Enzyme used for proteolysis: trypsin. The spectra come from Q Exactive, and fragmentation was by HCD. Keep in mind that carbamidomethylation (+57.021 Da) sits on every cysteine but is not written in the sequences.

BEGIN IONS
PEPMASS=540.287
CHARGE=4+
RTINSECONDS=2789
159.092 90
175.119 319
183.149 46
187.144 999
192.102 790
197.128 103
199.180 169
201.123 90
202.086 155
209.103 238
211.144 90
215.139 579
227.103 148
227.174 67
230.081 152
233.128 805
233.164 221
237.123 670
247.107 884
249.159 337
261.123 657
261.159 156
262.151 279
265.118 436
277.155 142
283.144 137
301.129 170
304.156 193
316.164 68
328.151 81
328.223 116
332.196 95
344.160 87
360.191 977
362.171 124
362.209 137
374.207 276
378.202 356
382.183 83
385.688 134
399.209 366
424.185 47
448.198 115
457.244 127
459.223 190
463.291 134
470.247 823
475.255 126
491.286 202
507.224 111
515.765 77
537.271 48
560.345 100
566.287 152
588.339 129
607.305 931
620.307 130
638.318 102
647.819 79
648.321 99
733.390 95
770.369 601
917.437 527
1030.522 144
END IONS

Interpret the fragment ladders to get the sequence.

Charge 4+ and m/z 540.287 put the neutral mass of the precursor at 2157.119 Da.

y series, reading in from the C-terminus, initial value water plus a proton (19.018):
y1 175.119: +156.101 = R
y2 262.151: +87.032 = S
y3 399.209: +137.058 = H
y4 470.247: +71.038 = A
y5 607.305: +137.058 = H
y6 770.369: +163.064 = Y
y7 917.437: +147.068 = F
y8 1030.522: +113.085 = L/I
How far from the last y ion to MH+? 1127.60 = a gap, not read here

Starting from a proton (1.007), the b series reads from the N-terminus:
b2 265.118: +264.111 = possibly T + Y
b3 378.202: +113.084 = L/I
b4 491.286: +113.084 = L/I
b5 588.339: +97.053 = P

b 588.339 plus y 1030.522 differs from the neutral mass plus two protons by 540.27 = a gap, not read here

Partial sequence: [264.111]LLP[540.27]LFYHAHSR. Each L may be isoleucine.

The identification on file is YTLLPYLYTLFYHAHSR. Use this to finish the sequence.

264.111 Da is YT, whose residues add up to 264.111.
540.27 Da is YLYT, whose residues add up to 540.258.
Total: 2157.105 Da calculated, 2157.119 Da from the precursor.

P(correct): 99%
Fragment ions: 175.12 (y1) | 262.15 (y2) | 399.21 (y3) | 470.25 (y4) | 607.31 (y5) | 304.16 (y5²⁺) | 770.37 (y6) | 385.69 (y6²⁺) | 917.44 (y7) | 459.22 (y7²⁺) | 1030.52 (y8) | 515.77 (y8²⁺) | 566.29 (y9²⁺) | 647.82 (y10²⁺) | 265.12 (b2) | 378.20 (b3) | 491.29 (b4) | 588.34 (b5) | 382.18 (y3-NH3) | 247.11 (b2-H2O) | 360.19 (b3-H2O) | 733.39 (b6-H2O) | 237.12 (a2) | 463.29 (a4) | 560.35 (a5) | 183.15 (internal-LP-CO) | 187.14 (internal-TL-CO) | 197.13 (internal-TL-H2O) | 199.18 (internal-LL-CO) | 209.10 (internal-HA) | 211.14 (internal-LP) | 215.14 (internal-TL) | 227.17 (internal-LL) | 233.13 (internal-PY-CO) | 233.16 (internal-LF-CO) | 249.16 (internal-YL-CO) | 261.12 (internal-PY) | 261.16 (internal-LF) | 277.16 (internal-YL) | 301.13 (internal-YH) | 328.22 (internal-TLL) | 362.21 (internal-TLF) | 374.21 (internal-LPY) | 448.20 (internal-FYH) | 537.27 (internal-PYLY) | 638.32 (internal-PYLYT) | 648.32 (y10²⁺ iso1)